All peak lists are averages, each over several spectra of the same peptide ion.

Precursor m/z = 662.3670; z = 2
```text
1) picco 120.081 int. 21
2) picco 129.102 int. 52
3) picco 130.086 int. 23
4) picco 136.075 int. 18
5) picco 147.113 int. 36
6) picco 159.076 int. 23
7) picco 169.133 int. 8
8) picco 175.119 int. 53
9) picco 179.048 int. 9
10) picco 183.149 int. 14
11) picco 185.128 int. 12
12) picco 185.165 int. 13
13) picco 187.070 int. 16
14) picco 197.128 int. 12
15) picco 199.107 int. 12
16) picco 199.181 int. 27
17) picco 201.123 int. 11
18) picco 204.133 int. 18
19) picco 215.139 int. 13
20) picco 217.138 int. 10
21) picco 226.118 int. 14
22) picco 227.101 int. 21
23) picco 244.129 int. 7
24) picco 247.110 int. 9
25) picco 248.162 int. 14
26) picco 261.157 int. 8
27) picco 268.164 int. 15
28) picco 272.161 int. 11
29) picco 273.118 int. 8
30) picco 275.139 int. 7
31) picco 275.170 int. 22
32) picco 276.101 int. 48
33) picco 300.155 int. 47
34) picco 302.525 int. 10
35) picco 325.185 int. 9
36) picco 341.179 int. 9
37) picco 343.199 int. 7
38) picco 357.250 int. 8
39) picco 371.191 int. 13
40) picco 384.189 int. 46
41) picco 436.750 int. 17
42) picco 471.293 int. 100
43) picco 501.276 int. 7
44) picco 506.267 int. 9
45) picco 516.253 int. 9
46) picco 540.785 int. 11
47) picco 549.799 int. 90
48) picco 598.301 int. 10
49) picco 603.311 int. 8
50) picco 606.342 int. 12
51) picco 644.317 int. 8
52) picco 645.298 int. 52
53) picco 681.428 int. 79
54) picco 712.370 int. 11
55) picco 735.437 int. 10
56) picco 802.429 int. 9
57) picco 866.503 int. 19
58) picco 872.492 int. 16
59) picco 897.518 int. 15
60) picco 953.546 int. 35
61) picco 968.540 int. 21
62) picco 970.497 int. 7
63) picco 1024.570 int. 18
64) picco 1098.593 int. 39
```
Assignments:
471.29 y5
681.43 y7
129.10 y1-H2O
300.16 b3
147.11 y1
953.55 y10
159.08 a2
130.09 y1-NH3
275.17 y3
866.50 y9
1024.57 y11
204.13 y2
187.07 b2
268.16 internal PVA
371.19 b4
272.16 a3
325.19 internal PVAG
273.12 internal SGQ
343.20 a4
Peptide candidates:
* ADIASGQPLPVAGK [confident]
Modified residues: none
Elemental formula: C58H98N16O19
Monoisotopic mass: 1322.7194 Da
Intensity explained: 41%
Organism: Escherichia coli
Order taken from the database: A1-D2, G6-Q7, P8-L9, P10-V11

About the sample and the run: This sample is of Escherichia coli origin. Fragmentation used: HCD.